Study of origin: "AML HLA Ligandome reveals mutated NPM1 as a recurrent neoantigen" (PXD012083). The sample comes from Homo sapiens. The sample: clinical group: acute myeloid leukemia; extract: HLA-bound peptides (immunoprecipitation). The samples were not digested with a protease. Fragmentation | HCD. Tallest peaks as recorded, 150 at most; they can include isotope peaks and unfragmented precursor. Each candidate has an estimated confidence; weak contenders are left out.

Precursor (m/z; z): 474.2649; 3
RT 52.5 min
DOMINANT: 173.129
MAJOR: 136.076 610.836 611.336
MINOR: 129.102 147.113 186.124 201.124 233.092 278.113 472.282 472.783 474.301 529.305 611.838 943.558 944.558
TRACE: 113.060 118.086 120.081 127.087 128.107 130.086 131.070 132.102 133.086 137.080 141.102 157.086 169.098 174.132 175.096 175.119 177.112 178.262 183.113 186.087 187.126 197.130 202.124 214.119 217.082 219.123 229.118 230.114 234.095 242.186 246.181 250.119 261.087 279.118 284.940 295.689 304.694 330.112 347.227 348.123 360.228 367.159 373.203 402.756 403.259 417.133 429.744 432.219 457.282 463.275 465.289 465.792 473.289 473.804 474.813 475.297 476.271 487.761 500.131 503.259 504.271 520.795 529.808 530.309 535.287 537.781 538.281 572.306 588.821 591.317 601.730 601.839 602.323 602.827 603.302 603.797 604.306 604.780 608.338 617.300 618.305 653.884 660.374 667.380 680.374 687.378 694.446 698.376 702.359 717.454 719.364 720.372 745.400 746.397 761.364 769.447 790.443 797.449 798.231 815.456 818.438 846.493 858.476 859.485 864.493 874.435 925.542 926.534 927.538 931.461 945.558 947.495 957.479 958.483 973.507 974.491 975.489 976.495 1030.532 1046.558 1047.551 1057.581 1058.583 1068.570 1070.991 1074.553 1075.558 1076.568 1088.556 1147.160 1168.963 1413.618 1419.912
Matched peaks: 173.129 (a2) | 610.836 (y10++) | 611.336 (y10++ iso1) | 136.076 (imm Y) | 943.558 (y8) | 472.282 (y8++) | 129.102 (y1-H2O) | 944.558 (y8 iso1) | 472.783 (y8++ iso1) | 147.113 (y1) | 529.305 (y9++) | 201.124 (b2) | 611.838 (y10++ iso2) | 278.113 (YN internal) | 1074.553 (b9) | 529.808 (y9++ iso1) | 130.086 (y1-NH3) | 174.132 (a2 iso1) | 246.181 (y2) | 537.781 (b9++) | 1046.558 (a9) | 1075.558 (b9 iso1) | 538.281 (b9++ iso1) | 945.558 (y8 iso2) | 250.119 (YN-CO internal) | 347.227 (y3) | 530.309 (y9++ iso2) | 925.542 (y8-H2O) | 846.493 (y7) | 520.795 (y9-NH3++) | 1057.581 (y9) | 926.534 (y8-NH3) | 602.827 (y10-NH3++ iso1) | 667.380 (y11++) | 473.289 (y8++ iso2) | 1058.583 (y9 iso1) | 602.323 (y10-NH3++) | 1076.568 (b9 iso2) | 927.538 (y8-NH3 iso1) | 601.839 (y10-H2O++) | 717.454 (y6) | 279.118 (YN internal iso1) | 137.080 (imm Y iso1) | 463.275 (y8-H2O++) | 183.113 (b2-H2O)
Match: SIYNPERTITVK
Est. probability: 99%
Molecular formula: C63H105N17O20; Precursor error: +0.5 ppm; Share of listed intensity explained: 61%; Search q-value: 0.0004; Protein match: Insulin-like growth factor 2 mRNA-binding protein 2 (IGF2BP2, Q9Y6M1); Observed mass: 1419.773 Da; Residues the ladder does not order: R7-I9
Likely also present: NVMTDLKNAQER, 3+, precursor 473.57. Ions: 175.119 (y1) | 214.119 (b2) | 432.219 (y3) | 503.259 (y4) | 617.300 (y5) | 745.400 (y6) | 858.476 (y7) | 973.507 (y8)